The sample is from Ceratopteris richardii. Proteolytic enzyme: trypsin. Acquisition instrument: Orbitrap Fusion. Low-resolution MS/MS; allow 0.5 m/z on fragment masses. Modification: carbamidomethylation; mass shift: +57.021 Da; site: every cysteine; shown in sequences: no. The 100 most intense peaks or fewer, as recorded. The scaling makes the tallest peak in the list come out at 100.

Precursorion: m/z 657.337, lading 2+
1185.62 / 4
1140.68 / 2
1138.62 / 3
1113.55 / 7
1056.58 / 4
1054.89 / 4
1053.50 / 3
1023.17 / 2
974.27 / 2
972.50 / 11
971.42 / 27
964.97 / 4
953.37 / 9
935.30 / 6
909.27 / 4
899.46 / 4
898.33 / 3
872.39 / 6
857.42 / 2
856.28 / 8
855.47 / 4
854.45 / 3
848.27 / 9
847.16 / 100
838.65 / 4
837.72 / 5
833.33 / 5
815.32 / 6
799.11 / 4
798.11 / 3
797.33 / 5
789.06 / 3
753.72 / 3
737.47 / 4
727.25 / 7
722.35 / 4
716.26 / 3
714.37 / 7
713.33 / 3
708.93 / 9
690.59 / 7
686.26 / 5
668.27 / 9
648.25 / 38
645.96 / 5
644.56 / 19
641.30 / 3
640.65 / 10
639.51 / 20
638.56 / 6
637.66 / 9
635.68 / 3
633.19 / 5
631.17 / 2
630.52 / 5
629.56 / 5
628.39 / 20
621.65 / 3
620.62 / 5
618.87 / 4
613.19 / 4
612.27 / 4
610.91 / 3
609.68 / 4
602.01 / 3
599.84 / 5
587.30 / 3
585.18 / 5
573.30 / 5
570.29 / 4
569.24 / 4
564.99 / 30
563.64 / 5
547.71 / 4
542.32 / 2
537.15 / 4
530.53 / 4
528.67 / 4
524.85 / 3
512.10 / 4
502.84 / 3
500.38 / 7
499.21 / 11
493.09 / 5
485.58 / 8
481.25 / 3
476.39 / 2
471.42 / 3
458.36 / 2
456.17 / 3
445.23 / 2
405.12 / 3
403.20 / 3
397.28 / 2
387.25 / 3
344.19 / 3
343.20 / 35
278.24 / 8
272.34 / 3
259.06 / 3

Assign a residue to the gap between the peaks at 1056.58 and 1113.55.
Between the peaks lies a gap of 56.97, matching glycine (G), for which the residue mass is 57.02.

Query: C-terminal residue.
Arginine (R).

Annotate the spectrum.
343.20 y3
481.25 y5-H2O
499.21 y5
569.24 b6-H2O
587.30 b6
628.39 y6
629.56 y6 isotope
648.25 p-H2O^2+
668.27 b7-H2O
686.26 b7
797.33 b8-H2O
815.32 b8
872.39 b9
953.37 b10-H2O
971.42 b10
972.50 b10 isotope
1056.58 y10
1113.55 y11

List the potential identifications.
EAGSLEVEGVPAR - 0.99

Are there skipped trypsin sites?
No missed cleavages.

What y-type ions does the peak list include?
y3, y5, y6, y10 and y11.